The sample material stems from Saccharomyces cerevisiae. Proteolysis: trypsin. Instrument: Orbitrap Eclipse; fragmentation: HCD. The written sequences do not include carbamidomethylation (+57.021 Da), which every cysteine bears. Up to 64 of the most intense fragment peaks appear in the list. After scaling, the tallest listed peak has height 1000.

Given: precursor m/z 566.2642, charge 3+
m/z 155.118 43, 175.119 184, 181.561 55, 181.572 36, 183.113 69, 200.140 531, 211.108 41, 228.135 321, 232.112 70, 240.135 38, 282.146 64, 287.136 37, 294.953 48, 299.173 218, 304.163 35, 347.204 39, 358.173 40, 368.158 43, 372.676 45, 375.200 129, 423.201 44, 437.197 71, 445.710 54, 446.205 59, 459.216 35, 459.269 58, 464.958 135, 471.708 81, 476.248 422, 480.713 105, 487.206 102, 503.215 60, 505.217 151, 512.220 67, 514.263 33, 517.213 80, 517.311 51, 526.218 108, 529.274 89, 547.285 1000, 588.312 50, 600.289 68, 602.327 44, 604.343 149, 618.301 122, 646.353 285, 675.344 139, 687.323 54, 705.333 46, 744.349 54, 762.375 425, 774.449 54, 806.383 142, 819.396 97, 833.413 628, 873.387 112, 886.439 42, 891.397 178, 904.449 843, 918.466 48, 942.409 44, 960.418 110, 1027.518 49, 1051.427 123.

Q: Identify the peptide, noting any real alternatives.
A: ETHHISGECVATAER (very high)

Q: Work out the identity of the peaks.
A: y5 = 547.285; y4 = 476.248; y6 = 646.353; y1 = 175.119; b8 = 891.397; b4 = 505.217; y7 = 806.383; y3 = 375.200; b9 = 1051.427; b5 = 618.301; b8-H2O = 873.387; b9(2+) = 526.218; b4-H2O = 487.206; y5-H2O = 529.274; b9-H2O(2+) = 517.213; b8-H2O(2+) = 437.197; b5-H2O = 600.289; b8(2+) = 446.205; b7-H2O = 744.349; b6-H2O = 687.323; b6 = 705.333; b7-H2O(2+) = 372.676; b3 = 368.158; y3-NH3 = 358.173; y2-NH3 = 287.136; y4-NH3 = 459.216; y2 = 304.163

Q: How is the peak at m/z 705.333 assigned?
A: m/z 705.333 = b6; the first 6 residues (ETHHIS), charge 1+.

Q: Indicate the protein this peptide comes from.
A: Argininosuccinate lyase (ARG4, P04076), residues 388 to 402.

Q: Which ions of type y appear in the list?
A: y1, y2, y3, y4, y5, y6 and y7.